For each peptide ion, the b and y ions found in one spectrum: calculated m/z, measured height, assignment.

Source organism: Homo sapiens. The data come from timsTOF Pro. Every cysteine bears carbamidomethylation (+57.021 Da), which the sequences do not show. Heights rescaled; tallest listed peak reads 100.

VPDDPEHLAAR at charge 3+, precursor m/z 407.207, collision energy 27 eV
{317.193, 91} <y3> / {397.219, 100} <y7++> / {430.277, 96} <y4> / {454.733, 65} <y8++> / {560.773, 14} <y10++>
{567.336, 68} <y5> / {696.379, 62} <y6> / {793.432, 58} <y7> / {908.458, 21} <y8> / {1023.485, 36} <y9>

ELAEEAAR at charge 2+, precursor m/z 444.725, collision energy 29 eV
{246.156, 18} <y2> / {317.193, 32} <y3> / {446.236, 75} <y4> / {575.278, 67} <y5> / {646.315, 100} <y6>
{759.400, 10} <y7>

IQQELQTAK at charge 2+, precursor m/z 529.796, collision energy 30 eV
{319.198, 61} <y3> / {370.208, 77} <b3> / {447.256, 47} <y4> / {499.251, 55} <b4> / {560.340, 99} <y5>
{689.383, 38} <y6> / {817.441, 100} <y7> / {945.500, 56} <y8>

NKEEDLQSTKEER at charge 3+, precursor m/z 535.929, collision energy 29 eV
{243.145, 73} <b2> / {304.162, 74} <y2> / {433.204, 77} <y3> / {439.222, 58} <y7++> / {523.243, 84} <b9++>
{561.299, 72} <y4> / {587.291, 52} <b10++> / {616.257, 59} <b5> / {617.799, 100} <y10++> / {662.347, 77} <y5>
{682.320, 72} <y11++> / {729.341, 25} <b6> / {749.379, 38} <y6> / {857.400, 29} <b7> / {877.437, 50} <y7>
{990.521, 31} <y8> / {1105.548, 43} <y9>

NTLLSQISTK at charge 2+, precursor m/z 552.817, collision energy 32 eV
{216.098, 28} <b2> / {248.160, 29} <y2> / {329.182, 41} <b3> / {335.193, 27} <y3> / {448.277, 13} <y4>
{529.298, 24} <b5> / {657.357, 12} <b6> / {663.367, 100} <y6> / {776.451, 50} <y7> / {889.535, 40} <y8>

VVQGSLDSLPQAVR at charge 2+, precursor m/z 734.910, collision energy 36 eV
{327.203, 100} <b3> / {471.256, 86} <b5> / {570.336, 70} <y5> / {584.340, 65} <b6> / {683.420, 42} <y6>
{699.367, 40} <b7> / {770.452, 78} <y7> / {885.479, 61} <y8> / {899.483, 52} <b9> / {998.563, 44} <y9>
{1085.595, 56} <y10> / {1124.595, 22} <b11> / {1142.616, 60} <y11> / {1270.675, 17} <y12>

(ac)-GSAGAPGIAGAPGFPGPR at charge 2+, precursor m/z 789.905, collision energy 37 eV
{258.108, 100} <b3> / {329.193, 55} <y3> / {653.325, 62} <b8> / {781.384, 71} <b10> / {798.426, 76} <y8>
{1250.616, 17} <b15>

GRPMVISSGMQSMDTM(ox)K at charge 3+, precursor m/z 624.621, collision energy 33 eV
{327.691, 56} <b6++> / {371.207, 50} <b7++> / {395.196, 35} <y3> / {442.223, 33} <b4> / {443.234, 54} <b9++>
{510.223, 42} <y4> / {541.292, 100} <b5> / {641.263, 24} <y5> / {654.376, 35} <b6> / {728.295, 39} <y6>
{741.408, 21} <b7> / {828.440, 28} <b8> / {856.354, 15} <y7> / {885.461, 19} <b9> / {987.394, 15} <y8>
{1016.502, 34} <b10> / {1044.416, 25} <y9> / {1218.480, 35} <y11>

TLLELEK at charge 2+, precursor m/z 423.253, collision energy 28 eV
{215.139, 33} <b2> / {389.239, 48} <y3> / {457.266, 20} <b4> / {518.282, 79} <y4> / {631.366, 100} <y5>
{744.450, 44} <y6>

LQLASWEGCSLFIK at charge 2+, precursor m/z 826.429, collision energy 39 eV
{355.234, 42} <b3> / {407.265, 17} <y3> / {607.381, 100} <y5> / {767.412, 58} <y6> / {824.433, 65} <y7>
{953.476, 60} <y8> / {1226.587, 28} <y10> / {1297.625, 59} <y11> / {1410.709, 30} <y12>

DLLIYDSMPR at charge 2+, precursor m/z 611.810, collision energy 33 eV
{229.118, 39} <b2> / {342.202, 68} <b3> / {490.244, 33} <y4> / {605.271, 44} <y5> / {768.334, 100} <y6>
{881.419, 36} <y7> / {951.449, 27} <b8> / {994.503, 38} <y8>